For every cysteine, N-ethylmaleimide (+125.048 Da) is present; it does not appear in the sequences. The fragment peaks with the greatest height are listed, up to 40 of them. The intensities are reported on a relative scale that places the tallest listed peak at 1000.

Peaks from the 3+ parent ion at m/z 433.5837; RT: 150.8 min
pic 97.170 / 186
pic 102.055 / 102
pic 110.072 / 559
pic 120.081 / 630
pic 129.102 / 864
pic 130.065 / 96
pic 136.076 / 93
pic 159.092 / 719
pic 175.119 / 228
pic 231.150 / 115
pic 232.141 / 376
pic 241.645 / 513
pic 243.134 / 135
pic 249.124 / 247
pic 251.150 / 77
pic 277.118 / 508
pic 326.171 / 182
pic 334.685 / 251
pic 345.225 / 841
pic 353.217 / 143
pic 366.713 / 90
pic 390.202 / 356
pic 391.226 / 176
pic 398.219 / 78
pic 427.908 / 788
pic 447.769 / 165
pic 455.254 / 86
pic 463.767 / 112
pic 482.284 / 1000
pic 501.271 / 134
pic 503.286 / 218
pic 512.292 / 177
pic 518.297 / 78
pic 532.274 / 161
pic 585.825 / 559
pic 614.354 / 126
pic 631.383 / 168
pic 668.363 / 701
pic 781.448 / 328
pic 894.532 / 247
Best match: KFELLWHLGR [0.99]
Mass error: -0.2 ppm | Intensity explained: 84% | Backbone bonds with an ion: 9 of 9 | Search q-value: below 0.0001 | Residues the ladder does not order: none
Matched peaks: 482.28 [y4], 345.23 [y3], 427.91 [precursor-NH3+++], 159.09 [W immonium], 668.36 [y5], 120.08 [F immonium], 585.83 [y9++], 110.07 [H immonium], 241.65 [y4++], 277.12 [FE internal], 232.14 [y2], 390.20 [FEL internal], 781.45 [y6], 334.69 [y5++], 894.53 [y7], 249.12 [FE-CO internal], 175.12 [y1], 503.29 [y8-H2O++], 326.17 [y5-NH3++], 512.29 [y8++], 391.23 [y6++], 631.38 [b5], 447.77 [y7++], 243.13 [EL internal], 501.27 [b4-NH3], 614.35 [b5-NH3], 102.06 [E immonium], 518.30 [b4], 251.15 [HL internal]

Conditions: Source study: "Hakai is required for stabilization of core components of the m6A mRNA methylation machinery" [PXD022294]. The sample analysed here came from Drosophila melanogaster. Conditions of this sample: strain: S2R+; material: cells; genotype: control knockdown (lacZ dsRNA). The proteins underwent trypsin digestion. Spectra from Q Exactive Plus, fragmentation method HCD.